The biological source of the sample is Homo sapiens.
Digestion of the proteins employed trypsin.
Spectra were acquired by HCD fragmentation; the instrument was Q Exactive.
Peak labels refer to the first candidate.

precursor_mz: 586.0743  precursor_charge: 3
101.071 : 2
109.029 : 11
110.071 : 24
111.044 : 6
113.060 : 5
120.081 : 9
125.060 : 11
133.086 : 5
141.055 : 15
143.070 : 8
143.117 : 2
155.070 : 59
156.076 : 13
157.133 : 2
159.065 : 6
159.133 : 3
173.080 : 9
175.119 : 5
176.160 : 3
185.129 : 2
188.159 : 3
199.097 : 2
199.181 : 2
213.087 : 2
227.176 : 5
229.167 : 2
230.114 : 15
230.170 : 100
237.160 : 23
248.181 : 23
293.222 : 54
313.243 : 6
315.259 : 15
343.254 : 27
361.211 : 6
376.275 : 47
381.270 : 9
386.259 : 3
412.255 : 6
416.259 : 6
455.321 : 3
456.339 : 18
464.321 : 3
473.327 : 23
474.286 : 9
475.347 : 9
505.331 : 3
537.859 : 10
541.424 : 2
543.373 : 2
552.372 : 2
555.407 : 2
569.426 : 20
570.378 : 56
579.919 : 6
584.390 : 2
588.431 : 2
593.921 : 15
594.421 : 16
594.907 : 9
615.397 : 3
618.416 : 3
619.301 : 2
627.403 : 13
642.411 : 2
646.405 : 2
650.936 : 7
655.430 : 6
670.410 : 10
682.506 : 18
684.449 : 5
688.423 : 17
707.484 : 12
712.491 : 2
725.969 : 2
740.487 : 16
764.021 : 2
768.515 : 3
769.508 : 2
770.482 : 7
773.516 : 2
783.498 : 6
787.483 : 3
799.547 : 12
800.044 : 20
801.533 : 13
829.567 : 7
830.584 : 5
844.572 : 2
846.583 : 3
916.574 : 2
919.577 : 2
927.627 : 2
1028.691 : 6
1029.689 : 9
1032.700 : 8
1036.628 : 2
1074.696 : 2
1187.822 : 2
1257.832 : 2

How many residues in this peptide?
Number of residues: 9.

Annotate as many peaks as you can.
120.081	F immonium
230.170	whole tag
315.259	a1
343.254	b1
376.275	y1
456.339	b2
464.321	y4 2+
473.327	y2
537.859	y5 2+
541.424	a3
552.372	y3-H2O
569.426	b3
570.378	y3
593.921	b6 2+
594.421	b6 2+ isotope
618.416	internal LFK(+229.16)
650.936	y7 2+
682.506	b4
707.484	y8 2+
829.567	b5
927.627	y4
1074.696	y5

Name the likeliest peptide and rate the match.
(+229.16)-ILLLFK(+229.16)PPK(+229.16) (99%)